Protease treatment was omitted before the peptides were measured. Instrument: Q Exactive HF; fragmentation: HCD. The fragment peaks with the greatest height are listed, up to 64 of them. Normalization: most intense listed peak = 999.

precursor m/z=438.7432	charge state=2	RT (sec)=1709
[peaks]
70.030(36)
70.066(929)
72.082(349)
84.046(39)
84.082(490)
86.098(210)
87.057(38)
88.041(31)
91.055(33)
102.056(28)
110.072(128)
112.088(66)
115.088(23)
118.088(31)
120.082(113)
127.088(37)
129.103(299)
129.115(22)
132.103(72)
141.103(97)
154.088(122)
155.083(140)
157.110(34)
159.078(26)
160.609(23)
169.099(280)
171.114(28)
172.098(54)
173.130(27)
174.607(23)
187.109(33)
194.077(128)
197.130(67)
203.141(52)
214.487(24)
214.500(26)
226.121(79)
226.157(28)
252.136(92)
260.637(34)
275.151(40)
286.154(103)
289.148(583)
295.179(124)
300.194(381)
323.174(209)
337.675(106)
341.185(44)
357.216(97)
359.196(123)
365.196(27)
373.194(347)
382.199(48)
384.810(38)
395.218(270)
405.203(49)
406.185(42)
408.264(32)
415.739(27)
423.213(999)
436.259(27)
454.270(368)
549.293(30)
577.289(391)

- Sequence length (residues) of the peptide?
  Peptide length = 8 residues.

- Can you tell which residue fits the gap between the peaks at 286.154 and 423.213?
  Spacing 137.059 -> histidine (H), residue mass 137.059.

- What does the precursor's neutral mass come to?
  875.472 Da, found by subtracting 1.00728 from the m/z and multiplying the difference by 2.

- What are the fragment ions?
  132.103: y1, 203.141: y2, 300.194: y3, 357.216: y4, 454.270: y5, 286.154: b2, 423.213: b3, 260.637: b4++, 577.289: b5, 289.148: b5++, 337.675: b6++, 373.194: b7++, 405.203: b3-H2O, 406.185: b3-NH3, 129.115: a1, 395.218: a3, 549.293: a5, 127.088: PG-CO internal, 141.103: PA-CO internal, 155.083: PG internal, 169.099: PA internal, 226.121: GPA internal, 252.136: PGP internal, 323.174: PGPA internal, 70.066: P immonium, 84.046: E-H2O immonium, 86.098: L/I immonium, 102.056: E immonium, 110.072: H immonium, 112.088: R-NH3 immonium

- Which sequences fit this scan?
  1. REHPGPAL (0.99)

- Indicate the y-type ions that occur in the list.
  y1, y2, y3, y4 and y5.